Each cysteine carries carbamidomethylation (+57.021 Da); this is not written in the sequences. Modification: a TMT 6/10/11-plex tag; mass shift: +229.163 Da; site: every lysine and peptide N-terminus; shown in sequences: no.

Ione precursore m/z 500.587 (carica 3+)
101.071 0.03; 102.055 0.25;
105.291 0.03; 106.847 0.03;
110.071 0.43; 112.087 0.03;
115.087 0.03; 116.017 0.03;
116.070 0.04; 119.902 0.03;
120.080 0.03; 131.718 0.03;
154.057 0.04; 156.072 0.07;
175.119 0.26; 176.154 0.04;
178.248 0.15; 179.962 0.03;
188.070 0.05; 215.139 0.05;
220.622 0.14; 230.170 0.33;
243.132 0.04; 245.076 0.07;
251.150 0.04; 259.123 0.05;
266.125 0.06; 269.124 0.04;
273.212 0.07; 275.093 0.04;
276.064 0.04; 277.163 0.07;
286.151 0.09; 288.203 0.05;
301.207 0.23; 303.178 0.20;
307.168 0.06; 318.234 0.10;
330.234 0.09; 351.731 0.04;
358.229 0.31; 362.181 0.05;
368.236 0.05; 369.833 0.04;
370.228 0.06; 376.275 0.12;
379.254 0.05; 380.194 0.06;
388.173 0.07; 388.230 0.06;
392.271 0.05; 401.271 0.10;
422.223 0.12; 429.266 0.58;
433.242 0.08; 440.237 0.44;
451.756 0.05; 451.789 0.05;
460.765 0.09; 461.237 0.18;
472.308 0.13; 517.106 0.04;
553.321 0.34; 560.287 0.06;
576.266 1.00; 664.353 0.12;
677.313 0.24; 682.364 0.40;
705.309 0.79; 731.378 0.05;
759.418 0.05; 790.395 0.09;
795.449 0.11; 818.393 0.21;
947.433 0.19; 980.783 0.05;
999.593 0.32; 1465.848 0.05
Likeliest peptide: ACDELELHQR, 99%
Molecular formula: C59[13C]4H103N18[15N]O21S
Explained intensity: 66%
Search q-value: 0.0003
Protein: Zinc finger MYND domain-containing protein 11 (ZMYND11, Q15326)
Residues: 346-355
Order not fixed by the main ion series: none
Annotation: 101.071 is immonium Q, 102.055 is immonium E, 110.071 is immonium H, 112.087 is immonium R-NH3, 175.119 is y_1, 215.139 is EL-CO internal, 220.622 is y_3(2+), 230.170 is intact tag, 243.132 is EL internal, 245.076 is DE internal, 251.150 is LH internal, 266.125 is HQ internal, 273.212 is a_1, 276.064 is CD internal, 277.163 is y_4(2+), 286.151 is y_2-NH3, 301.207 is b_1, 303.178 is y_2, 362.181 is ELH-H2O internal, 380.194 is ELH internal, 422.223 is y_3-H2O, 433.242 is a_2, 440.237 is y_3, 461.237 is b_2, 553.321 is y_4, 576.266 is b_3, 664.353 is y_5-H2O, 677.313 is a_4, 682.364 is y_5, 705.309 is b_4, 790.395 is a_5, 795.449 is y_6, 818.393 is b_5, 947.433 is b_6

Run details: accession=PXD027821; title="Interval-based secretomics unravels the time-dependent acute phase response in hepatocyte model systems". The sample under study is from Homo sapiens. Sample details: material: secretome (cell culture supernatant). The proteins underwent trypsin digestion. Tandem mass spectra were obtained on Q Exactive.